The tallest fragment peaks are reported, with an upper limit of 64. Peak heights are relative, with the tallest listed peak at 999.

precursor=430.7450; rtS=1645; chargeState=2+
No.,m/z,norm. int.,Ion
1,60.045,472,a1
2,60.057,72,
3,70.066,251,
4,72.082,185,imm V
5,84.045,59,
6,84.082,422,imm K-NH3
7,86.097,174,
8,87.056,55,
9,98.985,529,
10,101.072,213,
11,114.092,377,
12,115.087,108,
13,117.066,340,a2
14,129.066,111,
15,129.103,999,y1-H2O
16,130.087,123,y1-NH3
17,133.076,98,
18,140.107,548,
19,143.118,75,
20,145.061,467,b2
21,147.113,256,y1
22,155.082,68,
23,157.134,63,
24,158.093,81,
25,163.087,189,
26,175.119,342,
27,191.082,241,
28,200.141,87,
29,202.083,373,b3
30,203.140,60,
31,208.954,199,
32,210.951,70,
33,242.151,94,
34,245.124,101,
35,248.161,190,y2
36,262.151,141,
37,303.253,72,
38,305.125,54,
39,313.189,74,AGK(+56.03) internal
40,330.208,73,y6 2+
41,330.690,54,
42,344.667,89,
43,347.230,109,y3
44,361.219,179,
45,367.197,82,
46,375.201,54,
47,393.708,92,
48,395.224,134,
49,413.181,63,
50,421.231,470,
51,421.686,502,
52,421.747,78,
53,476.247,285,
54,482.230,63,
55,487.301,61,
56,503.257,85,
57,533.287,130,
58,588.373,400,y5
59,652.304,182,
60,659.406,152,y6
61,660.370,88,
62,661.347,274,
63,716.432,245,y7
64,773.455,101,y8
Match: SGGAGK(+56.03)VTK - 90%
Modifications: propionylation on K6 | Elemental formula: C36H65N11O13 | Monoisotopic mass: 859.4763 Da | Error: -1.0 ppm | Intensity explained: 40% | Bond coverage: 7 of 8 | Source protein: Elongation factor 1-alpha 2 (EEF1A2, Q05639) | Residues: 445-453

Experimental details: The origin of the sample is Homo sapiens. Recorded for this sample: strain: U2OS; material: cells (histone gel bands from total extract). Peptides were produced with trypsin as the protease. For these measurements the instrument was Q Exactive HF and fragmentation was done by HCD.